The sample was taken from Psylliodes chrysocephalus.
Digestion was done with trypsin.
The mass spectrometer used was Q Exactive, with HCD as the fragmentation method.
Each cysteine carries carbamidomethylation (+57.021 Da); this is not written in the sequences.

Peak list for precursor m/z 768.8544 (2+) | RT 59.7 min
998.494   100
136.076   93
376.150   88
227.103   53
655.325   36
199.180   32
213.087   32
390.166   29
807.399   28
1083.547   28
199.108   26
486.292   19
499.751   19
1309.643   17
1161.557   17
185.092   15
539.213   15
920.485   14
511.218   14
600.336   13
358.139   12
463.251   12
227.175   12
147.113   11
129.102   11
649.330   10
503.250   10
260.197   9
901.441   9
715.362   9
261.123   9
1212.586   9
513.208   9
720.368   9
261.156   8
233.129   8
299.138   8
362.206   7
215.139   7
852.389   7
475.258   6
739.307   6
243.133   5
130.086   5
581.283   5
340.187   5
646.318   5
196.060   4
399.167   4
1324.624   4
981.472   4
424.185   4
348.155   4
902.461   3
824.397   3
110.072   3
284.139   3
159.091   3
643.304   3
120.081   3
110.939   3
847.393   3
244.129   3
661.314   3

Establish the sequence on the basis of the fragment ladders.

The precursor m/z of 768.8544 at charge 2+ translates to a neutral mass of 1535.694 Da.

Start at 19.018 (water plus a proton) and follow the y series from the C-terminus:
y1 147.113: +128.095 = K
y2 260.197: +113.084 = L/I
y4 486.292: +226.095 = possibly E + P (order not shown)
y5 600.336: +114.044 = N
y6 715.362: +115.026 = D
y7 901.441: +186.079 = W
y8 998.494: +97.053 = P
y9 1161.557: +163.063 = Y
y10 1324.624: +163.067 = Y
From the final y ion to the full peptide (MH+): 212.08 = possibly D + P (order not shown)

Take a proton (1.007) as the start and read the b series from the N-terminus:
b2 213.087: +212.080 = possibly D + P (order not shown)
b3 376.150: +163.063 = Y
b4 539.213: +163.063 = Y

Sequence with mass gaps: [212.080]YYPWDN[226.095]LK. Read L as L or I.

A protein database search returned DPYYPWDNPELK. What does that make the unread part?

212.080: DP, 212.080 by calculation
226.095: PE, 226.095 by calculation
Calculated mass 1535.693 Da; observed 1535.694 Da.

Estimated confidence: almost certain
Peaks accounted for: {"129.102": "y1-18", "130.086": "y1-17", "136.076": "immonium Y", "147.113": "y1", "159.091": "immonium W", "185.092": "a2", "199.108": "internal PE-28", "213.087": "b2", "215.139": "internal EL-28", "227.103": "internal PE", "233.129": "internal PY-28", "243.133": "internal EL", "260.197": "y2", "261.123": "internal PY", "284.139": "internal PW", "340.187": "internal PEL", "348.155": "a3", "358.139": "b3-18", "376.150": "b3", "399.167": "internal PWD", "424.185": "internal PYY", "486.292": "y4", "499.751": "y8^2+", "511.218": "a4", "513.208": "internal PWDN", "539.213": "b4", "581.283": "y9^2+", "600.336": "y5", "715.362": "y6", "739.307": "internal PWDNPE", "901.441": "y7", "981.472": "y8-17", "998.494": "y8", "1161.557": "y9", "1324.624": "y10"}